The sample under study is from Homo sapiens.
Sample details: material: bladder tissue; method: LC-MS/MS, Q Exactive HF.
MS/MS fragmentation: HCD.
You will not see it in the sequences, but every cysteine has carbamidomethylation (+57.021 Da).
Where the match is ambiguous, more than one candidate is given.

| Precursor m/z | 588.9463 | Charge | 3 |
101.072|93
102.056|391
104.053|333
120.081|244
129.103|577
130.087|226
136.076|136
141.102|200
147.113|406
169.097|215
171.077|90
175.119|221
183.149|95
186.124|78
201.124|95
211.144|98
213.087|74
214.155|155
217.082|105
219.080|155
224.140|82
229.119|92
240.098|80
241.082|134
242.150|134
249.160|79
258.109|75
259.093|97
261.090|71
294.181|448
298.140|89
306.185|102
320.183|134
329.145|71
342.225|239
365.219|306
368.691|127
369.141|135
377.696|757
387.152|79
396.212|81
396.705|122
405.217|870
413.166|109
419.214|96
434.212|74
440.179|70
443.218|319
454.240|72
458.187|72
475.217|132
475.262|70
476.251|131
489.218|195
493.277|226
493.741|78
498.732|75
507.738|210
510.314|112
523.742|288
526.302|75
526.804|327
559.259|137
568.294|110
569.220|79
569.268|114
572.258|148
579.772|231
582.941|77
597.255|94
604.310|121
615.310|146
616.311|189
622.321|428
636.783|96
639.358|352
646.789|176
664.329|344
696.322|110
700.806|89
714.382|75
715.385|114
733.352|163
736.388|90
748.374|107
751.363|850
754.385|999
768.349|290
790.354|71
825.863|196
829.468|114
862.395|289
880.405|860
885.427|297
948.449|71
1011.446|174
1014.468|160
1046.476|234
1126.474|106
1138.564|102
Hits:
  GKRPAEDMEEEQAFK | secure, 99%
Calculated mass: 1763.8148 Da
Matched intensity: 62%
Cleavages seen: 12 of 14
Protein: Heterogeneous nuclear ribonucleoprotein K (HNRNPK, P61978)
Location: 20-34
Residues whose order the peaks leave open: G1-K2, P4-A5
Fragment ions: y_1 147.113 | y_2 294.181 | y_3 365.219 | y_4 493.277 | y_5 622.321 | y_6 751.363 | y_7 880.405 | y_8 1011.446 | y_9 1126.474 | y_13^2 790.354 | b_2 186.124 | b_3 342.225 | b_5 510.314 | b_6 639.358 | b_6^2 320.183 | b_7 754.385 | b_7^2 377.696 | b_8 885.427 | b_8^2 443.218 | b_9 1014.468 | b_9^2 507.738 | b_10^2 572.258 | b_11^2 636.783 | b_12^2 700.806 | y_1-H2O 129.103 | y_1-NH3 130.087 | y_4-NH3 476.251 | y_5-H2O 604.310 | y_6-H2O 733.352 | y_7-H2O 862.395 | b_2-NH3 169.097 | b_7-H2O^2 368.691 | b_8-H2O^2 434.212 | b_9-H2O^2 498.732 | precursor-H2O^3 582.941 | internal EQ-H2O 240.098 | internal EE-H2O 241.082 | internal EQ 258.109 | internal EE 259.093 | internal ME 261.090 | internal PAE 298.140 | internal EQA 329.145 | internal EEQ-H2O 369.141 | internal EEQ 387.152 | internal PAED 413.166 | internal RPAE 454.240 | internal EEQA 458.187 | imm. Q 101.072 | imm. E 102.056 | imm. M 104.053 | imm. F 120.081